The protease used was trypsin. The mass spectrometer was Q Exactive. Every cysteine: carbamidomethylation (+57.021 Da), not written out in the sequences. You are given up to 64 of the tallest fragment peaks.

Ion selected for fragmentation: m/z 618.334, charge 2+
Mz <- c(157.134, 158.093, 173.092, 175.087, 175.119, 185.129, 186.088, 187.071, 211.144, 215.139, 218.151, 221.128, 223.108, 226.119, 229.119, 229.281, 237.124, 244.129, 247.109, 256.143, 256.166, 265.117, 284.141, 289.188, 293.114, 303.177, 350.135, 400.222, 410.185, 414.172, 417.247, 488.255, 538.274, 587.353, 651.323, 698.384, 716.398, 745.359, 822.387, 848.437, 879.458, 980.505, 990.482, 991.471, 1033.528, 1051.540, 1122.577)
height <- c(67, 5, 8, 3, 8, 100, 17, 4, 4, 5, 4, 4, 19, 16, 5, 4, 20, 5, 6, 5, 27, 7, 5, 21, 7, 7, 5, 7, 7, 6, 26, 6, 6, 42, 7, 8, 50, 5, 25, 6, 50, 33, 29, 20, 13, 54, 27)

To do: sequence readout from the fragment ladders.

The neutral mass calculated from the precursor m/z 618.334 and charge 2+ is 1234.653 Da.

Take water plus a proton (19.018) as the start and read the y series from the C-terminus:
y2 218.151: +199.133 = a mass that would fit A + K
y3 289.188: +71.037 = A
y4 417.247: +128.059 = Q
y6 587.353: +170.106 = a mass that would fit A + V, or G + L/I
y7 716.398: +129.045 = E
y8 879.458: +163.060 = Y
y9 980.505: +101.047 = T
y10 1051.540: +71.035 = A
y11 1122.577: +71.037 = A
Interval from the last y ion to the full peptide (MH+): 113.08 = L/I

Here is the b series, read from the N-terminus and starting from a proton (1.007):
b2 185.129: +184.122 = a mass that would fit A + L/I
b3 256.166: +71.037 = A

Sequence with mass gaps: LAATYE[gap 170.106]QA[gap 199.133]. Any L could be I.

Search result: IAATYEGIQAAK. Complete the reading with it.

GI weighs 170.106, for the gap of 170.106.
AK weighs 199.132, for the gap of 199.133.
The peptide's calculated mass is 1234.656 Da.

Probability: 0.99
Ions assigned:
157.134 → a2
173.092 → internal AT
185.129 → b2
187.071 → internal EG
218.151 → y2
226.119 → internal AAT-H2O
237.124 → internal TY-CO
244.129 → internal AAT
247.109 → internal TY-H2O
256.166 → b3
265.117 → internal TY
289.188 → y3
293.114 → internal YE
350.135 → internal YEG
400.222 → y4-NH3
417.247 → y4
587.353 → y6
698.384 → y7-H2O
716.398 → y7
879.458 → y8
980.505 → y9
1033.528 → y10-H2O
1051.540 → y10
1122.577 → y11